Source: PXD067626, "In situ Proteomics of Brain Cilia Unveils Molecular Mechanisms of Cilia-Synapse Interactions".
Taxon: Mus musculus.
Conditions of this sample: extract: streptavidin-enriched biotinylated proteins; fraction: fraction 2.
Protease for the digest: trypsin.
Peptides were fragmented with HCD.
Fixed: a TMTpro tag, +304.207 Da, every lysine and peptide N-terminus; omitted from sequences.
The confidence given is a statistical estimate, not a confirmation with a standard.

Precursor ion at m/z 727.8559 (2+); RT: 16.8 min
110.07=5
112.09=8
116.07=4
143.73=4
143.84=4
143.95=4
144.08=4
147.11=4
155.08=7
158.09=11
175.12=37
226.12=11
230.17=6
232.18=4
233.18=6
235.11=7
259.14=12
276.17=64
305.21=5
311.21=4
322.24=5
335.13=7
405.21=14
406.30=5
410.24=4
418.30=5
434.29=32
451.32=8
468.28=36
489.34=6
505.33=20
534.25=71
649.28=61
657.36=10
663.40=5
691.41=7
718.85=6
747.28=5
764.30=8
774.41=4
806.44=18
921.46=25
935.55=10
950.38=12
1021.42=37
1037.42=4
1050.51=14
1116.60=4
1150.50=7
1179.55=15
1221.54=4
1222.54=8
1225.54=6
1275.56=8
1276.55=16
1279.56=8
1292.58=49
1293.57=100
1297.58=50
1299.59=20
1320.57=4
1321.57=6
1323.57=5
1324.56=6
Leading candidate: no peptide assigned
Observed mass: 1453.697 Da